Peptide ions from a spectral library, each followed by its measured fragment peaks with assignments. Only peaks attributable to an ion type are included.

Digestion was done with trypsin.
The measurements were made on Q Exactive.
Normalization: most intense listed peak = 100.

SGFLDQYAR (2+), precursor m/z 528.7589
120.081 100 immonium F
136.076 24 immonium Y
175.119 20 y1
292.128 20 b3
537.278 30 y4
652.303 47 y5
765.386 37 y6
Confidence in the match: 0.99

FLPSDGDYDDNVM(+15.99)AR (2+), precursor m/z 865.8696
120.081 71 immonium F
136.076 13 immonium Y
175.120 12 y1
233.165 100 a2
246.155 14 y2
282.108 18 int PSD-H2O
300.118 54 int PSD
357.139 9 int PSDG
393.191 15 y3
542.304 51 y5-CH4SO
606.304 18 y5
657.332 32 y6-CH4SO
721.323 34 y6
735.793 51 y13++
772.355 37 y7-CH4SO
836.356 49 y7
935.417 75 y8-CH4SO
999.416 35 y8
1107.465 35 y10-CH4SO
1171.469 36 y10
1222.497 43 y11-CH4SO
1286.485 32 y11
1309.523 36 y12-CH4SO
1310.530 38 y12-CH4SO 13C
1373.526 37 y12
1406.584 51 y13-CH4SO
Confidence in the match: 0.99